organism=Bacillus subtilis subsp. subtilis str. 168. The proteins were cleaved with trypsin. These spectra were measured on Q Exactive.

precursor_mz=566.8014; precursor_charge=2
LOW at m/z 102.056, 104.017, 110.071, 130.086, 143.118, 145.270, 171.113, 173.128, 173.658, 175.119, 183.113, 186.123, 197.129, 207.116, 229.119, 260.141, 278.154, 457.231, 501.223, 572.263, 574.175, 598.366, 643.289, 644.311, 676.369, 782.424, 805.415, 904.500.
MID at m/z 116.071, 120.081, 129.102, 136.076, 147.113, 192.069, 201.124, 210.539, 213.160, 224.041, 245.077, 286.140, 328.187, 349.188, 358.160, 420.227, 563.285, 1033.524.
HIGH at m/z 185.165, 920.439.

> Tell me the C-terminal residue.
The residue is lysine (K).

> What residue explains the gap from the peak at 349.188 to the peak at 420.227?
Gap 71.039: alanine (A), residue mass 71.037.

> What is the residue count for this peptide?
It has 10 residues.

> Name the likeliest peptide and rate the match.
* VIDEIE[+14.0157]AAMK - 0.90

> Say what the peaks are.
102.056 E immonium | 129.102 y1-H2O | 130.086 y1-NH3 | 147.113 y1 | 185.165 a2 | 201.124 ID-CO internal | 213.160 b2 | 229.119 ID internal | 245.077 DE internal | 260.141 y2-H2O | 278.154 y2 | 286.140 E[+14.0157]AA internal | 328.187 b3 | 349.188 y3 | 358.160 IDE internal | 420.227 y4 | 457.231 b4 | 501.223 DEIE[+14.0157] internal | 563.285 y5 | 676.369 y6 | 805.415 y7 | 920.439 y8 | 1033.524 y9

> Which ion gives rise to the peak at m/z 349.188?
At m/z 349.188: y3, corresponding to the last 3 residues (AMK), charge 1+.

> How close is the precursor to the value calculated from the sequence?
+3.3 ppm, based on a calculated m/z of 566.7996.